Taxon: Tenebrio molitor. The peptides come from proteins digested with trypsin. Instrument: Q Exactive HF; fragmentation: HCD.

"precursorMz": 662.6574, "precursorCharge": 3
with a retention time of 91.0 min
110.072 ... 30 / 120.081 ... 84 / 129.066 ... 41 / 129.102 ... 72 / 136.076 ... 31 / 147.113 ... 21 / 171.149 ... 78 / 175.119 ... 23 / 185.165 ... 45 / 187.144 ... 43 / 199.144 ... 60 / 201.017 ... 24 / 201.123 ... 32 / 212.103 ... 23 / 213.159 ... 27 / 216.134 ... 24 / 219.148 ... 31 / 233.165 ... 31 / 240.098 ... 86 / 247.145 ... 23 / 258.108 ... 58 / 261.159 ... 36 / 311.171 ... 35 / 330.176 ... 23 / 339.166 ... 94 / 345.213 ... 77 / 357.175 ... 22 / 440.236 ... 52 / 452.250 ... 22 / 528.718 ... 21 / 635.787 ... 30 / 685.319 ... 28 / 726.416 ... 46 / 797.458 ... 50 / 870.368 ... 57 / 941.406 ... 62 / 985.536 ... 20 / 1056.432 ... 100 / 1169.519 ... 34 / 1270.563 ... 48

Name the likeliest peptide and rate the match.
EQVLFVTIDAGEEDHQR (prob. 99%)

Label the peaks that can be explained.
{"1056.432": "y9", "339.166": "b3-H2O", "240.098": "b2-H2O", "120.081": "imm. F", "941.406": "y8", "258.108": "b2", "870.368": "y7", "440.236": "y3", "1270.563": "y11", "185.165": "internal-VL-CO", "129.066": "internal-AG", "261.159": "internal-LF", "1169.519": "y10", "201.123": "internal-VT", "219.148": "internal-FV-CO", "233.165": "internal-LF-CO", "110.072": "imm. H", "635.787": "y11++", "685.319": "y12++", "213.159": "internal-VL", "175.119": "y1", "247.145": "internal-FV", "452.250": "b4-H2O", "357.175": "b3", "528.718": "y9++"}

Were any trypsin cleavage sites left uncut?
No, none.

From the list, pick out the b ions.
b2 and b3.

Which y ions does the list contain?
y1, y3, y7, y8, y9, y10, y11 and y12.